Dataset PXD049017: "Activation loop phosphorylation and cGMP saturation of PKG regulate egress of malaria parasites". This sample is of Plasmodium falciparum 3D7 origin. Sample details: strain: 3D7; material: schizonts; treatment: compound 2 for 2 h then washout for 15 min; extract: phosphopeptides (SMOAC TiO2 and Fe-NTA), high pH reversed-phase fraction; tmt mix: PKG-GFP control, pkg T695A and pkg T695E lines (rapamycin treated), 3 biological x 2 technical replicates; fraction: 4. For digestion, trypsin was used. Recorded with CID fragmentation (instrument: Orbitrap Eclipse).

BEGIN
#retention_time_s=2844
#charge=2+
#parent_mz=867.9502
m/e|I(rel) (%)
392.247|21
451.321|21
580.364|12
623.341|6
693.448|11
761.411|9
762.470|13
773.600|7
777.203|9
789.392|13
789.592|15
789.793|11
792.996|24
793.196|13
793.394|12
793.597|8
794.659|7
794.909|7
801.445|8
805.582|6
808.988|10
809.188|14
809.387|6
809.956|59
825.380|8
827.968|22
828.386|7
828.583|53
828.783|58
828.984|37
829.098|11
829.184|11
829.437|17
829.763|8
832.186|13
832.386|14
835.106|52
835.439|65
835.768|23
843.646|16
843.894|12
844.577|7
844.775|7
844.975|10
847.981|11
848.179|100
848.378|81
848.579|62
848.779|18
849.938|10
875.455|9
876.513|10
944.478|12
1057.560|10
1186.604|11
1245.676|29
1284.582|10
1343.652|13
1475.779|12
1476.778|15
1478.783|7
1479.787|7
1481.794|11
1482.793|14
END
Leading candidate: (+304.21)-SPNSANS(+79.97)IEK(+304.21) (firm, 99%)
Modifications: a TMTpro tag on the N-terminus, phosphorylation on S7 and a TMTpro tag on K10
Formula: C58[13C]14H122N15[15N]4O27P
Monoisotopic mass: 1733.8846 Da
Intensity explained: 16%
Bonds covered: 6 of 9
Source protein: Uncharacterized protein (PF3D7_0805500, C0H4R6)
Location: 802-811
Order not fixed by the main ion series: P2-A5
Peaks accounted for: y1+ (451.321), y2+ (580.364), y3+ (693.448), y9+ (1343.652), b1+ (392.247), b5+ (761.411), b6+ (875.455), b9+ (1284.582), y4-H3PO4+ (762.470), y5-H3PO4+ (876.513), y9-H3PO4+ (1245.676), y9-H3PO4++ (623.341), b7-H3PO4+ (944.478), b8-H3PO4+ (1057.560), b9-H3PO4+ (1186.604)